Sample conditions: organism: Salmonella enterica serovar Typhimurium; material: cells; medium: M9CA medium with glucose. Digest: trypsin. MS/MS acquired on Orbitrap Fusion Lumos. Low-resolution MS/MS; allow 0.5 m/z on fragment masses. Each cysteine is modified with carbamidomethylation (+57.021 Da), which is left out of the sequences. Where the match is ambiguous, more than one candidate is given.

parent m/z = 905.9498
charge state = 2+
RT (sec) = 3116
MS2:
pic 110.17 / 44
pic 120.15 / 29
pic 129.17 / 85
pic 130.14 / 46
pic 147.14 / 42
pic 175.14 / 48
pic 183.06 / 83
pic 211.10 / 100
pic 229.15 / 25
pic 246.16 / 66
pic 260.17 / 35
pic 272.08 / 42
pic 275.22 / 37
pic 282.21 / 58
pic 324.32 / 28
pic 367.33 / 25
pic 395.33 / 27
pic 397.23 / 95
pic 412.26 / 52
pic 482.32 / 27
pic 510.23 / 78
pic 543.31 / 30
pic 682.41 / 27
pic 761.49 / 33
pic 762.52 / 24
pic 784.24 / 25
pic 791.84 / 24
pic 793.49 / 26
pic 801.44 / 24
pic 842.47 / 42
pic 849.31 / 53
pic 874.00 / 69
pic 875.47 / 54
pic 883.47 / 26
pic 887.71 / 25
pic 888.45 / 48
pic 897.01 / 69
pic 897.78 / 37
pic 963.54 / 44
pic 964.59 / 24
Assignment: LPLADINAQNAM[Oxidation]MHAGK - highly likely or LPLADINAQNAMM[Oxidation]HAGK - less likely
PTMs: oxidation on M12; Backbone bonds with an ion: 10 of 16; Observed mass: 1809.885 Da
Annotated peaks for the leading candidate: 147.14 -> y1; 275.22 -> y3; 412.26 -> y4; 543.31 -> y5; 761.49 -> y7; 875.47 -> y8; 211.10 -> b2; 324.32 -> b3; 395.33 -> b4; 510.23 -> b5; 129.17 -> y1-H2O; 183.06 -> a2; 367.33 -> a4; 482.32 -> a5; 897.01 -> precursor-H2O++; 110.17 -> immonium H